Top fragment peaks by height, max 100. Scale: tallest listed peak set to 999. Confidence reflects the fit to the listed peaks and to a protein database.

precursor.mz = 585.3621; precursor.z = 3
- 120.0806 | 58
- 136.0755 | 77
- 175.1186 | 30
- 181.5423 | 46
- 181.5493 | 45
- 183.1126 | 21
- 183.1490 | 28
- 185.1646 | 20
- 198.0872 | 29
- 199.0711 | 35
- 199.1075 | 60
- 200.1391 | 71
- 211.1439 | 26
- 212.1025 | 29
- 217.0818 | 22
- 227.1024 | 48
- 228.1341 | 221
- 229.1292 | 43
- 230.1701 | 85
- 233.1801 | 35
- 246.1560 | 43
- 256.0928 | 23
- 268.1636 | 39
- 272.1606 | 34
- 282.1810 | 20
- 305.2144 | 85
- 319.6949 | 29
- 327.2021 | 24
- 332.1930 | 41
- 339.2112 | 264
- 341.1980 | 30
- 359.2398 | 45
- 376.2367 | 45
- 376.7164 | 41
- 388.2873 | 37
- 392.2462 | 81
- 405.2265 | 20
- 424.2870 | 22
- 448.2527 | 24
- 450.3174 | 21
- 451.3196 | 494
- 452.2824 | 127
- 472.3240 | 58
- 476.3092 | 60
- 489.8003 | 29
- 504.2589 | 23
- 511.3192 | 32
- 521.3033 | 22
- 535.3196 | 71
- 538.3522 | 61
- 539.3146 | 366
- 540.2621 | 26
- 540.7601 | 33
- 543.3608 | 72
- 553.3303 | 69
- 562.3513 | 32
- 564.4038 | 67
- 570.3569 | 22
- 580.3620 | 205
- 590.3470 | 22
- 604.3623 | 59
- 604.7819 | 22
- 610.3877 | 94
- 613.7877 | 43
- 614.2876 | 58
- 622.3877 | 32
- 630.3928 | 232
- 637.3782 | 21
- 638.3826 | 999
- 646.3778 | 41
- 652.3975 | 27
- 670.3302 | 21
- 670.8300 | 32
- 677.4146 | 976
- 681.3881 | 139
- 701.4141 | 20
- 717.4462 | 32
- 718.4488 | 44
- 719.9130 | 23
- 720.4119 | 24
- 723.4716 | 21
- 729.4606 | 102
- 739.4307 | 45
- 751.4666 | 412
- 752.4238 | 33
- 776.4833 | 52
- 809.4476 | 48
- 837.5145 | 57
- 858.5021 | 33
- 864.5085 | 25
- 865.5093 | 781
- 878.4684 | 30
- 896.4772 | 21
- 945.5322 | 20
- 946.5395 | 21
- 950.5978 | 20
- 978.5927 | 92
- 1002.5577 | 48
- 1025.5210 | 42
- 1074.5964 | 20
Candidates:
- [TMTpro]-SFVINIVPEK[TMTpro] - firm
PTMs: a TMTpro tag on the N-terminus and a TMTpro tag on K10 | Molecular formula: C70[13C]14H138N14[15N]4O21 | Precursor error: +0.6 ppm | Intensity explained: 64% | Bond coverage: 9 of 9 | Protein: Intermembrane lipid transfer protein VPS13A (Vps13a, Q5H8C4) | Residues: 2069-2078 | Protein's organism: Mus musculus | Neutral mass: 1753.064 Da | Residues whose order the peaks leave open: none
Peak annotations:
638.3826 b3
677.4146 y3
865.5093 b5
451.3196 y1
751.4666 b4
539.3146 b2
339.2112 y3(2+)
228.1341 internal IN
580.3620 y2
610.3877 a3
978.5927 b6
305.2144 whole tag
392.2462 b1
200.1391 internal IN-28
199.1075 internal PE-28
120.0806 immonium F
837.5145 a5
776.4833 y4
227.1024 internal PE
511.3192 a2
562.3513 y2-18
327.2021 internal VIN
521.3033 b2-18
723.4716 a4
950.5978 a6

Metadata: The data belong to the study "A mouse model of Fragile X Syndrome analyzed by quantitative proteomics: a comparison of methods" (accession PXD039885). Sample source (organism): Mus musculus. The sample: material: cerebellum; tmt mix: wild type and Fmr1 knockout. Digested with trypsin. Fragmentation by HCD; spectra measured on Orbitrap Eclipse.